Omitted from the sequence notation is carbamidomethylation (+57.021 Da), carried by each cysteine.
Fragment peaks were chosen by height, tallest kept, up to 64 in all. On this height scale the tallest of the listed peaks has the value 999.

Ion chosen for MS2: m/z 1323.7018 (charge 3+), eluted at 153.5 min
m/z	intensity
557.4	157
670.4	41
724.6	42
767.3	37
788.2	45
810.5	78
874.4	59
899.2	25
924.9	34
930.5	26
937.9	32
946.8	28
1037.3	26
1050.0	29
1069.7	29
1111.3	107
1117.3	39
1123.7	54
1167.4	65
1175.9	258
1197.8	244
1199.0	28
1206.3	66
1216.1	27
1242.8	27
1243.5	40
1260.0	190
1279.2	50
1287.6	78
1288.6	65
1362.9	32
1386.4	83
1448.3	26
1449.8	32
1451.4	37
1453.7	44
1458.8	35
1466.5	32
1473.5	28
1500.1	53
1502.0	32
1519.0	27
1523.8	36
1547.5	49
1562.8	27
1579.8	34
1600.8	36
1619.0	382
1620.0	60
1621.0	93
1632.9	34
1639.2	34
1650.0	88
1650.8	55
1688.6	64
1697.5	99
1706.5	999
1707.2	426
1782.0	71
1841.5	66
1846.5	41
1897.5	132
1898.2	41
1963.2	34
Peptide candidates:
* TIQLLPEQDKAIVLETVEAEEPAGPVPETEALPGDLR isolated at M+1 0.90
Modifications: none; Theoretical neutral mass: 3967.0678 Da; Precursor neutral mass: 3968.084 Da (M+1 peak); Stretches of unproven order: T1-V13, L14-V17, E18-E20, P22-A23, G24-V26, P27-A31, P33-L36
Fragment annotation:
557.4,y5
670.4,y6
1197.8,y11
1619.0,y16
1449.8,b13
946.8,b17^2
1111.3,b20^2
1175.9,b21^2
1260.0,b23^2
1386.4,b26^2
1650.0,b31^2
1706.5,b32^2
1897.5,b36^2
724.6,y7-NH3
1697.5,b32-H2O^2
1199.0,y11 isotope
1620.0,y16 isotope

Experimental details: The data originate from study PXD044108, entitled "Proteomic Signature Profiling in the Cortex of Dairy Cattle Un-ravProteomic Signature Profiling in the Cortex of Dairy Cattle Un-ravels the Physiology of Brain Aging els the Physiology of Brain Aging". The analysed material came from Bos taurus. Sample details: material: brain cortex; health: healthy; treatment: adult (7-12 years). Protein digestion was performed with trypsin. MS instrument: LTQ Orbitrap | fragmentation: CID. Fragment tolerance: 0.5 m/z.